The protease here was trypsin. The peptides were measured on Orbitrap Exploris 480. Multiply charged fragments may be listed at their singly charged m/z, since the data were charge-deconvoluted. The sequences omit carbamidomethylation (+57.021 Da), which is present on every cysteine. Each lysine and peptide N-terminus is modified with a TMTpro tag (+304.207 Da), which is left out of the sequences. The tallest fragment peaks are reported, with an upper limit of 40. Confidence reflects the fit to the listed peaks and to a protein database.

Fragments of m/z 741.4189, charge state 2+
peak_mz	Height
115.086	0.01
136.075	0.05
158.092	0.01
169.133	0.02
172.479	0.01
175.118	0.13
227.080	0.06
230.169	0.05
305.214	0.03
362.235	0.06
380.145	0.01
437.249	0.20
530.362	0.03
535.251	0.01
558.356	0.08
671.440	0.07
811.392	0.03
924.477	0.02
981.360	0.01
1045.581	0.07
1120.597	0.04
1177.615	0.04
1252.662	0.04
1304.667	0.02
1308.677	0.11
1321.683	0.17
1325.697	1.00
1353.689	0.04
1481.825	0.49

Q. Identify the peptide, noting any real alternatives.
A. GPVIASTDYVR
Reliability: high, 99%

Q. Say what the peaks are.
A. 175.118 is y1; 437.249 is y3; 811.392 is y7; 924.477 is y8; 1120.597 is y10; 362.235 is b1; 558.356 is b3; 671.440 is b4; 1045.581 is b8; 158.092 is y1-NH3; 535.251 is y4-NH3; 530.362 is a3; 1481.825 is prec; 380.145 is internal-TDY; 136.075 is Imm-Y; 305.214 is tag ion

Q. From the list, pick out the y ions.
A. y1, y3, y7, y8 and y10.

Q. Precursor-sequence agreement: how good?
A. Theory gives m/z 741.4178; the error is then +1.5 ppm.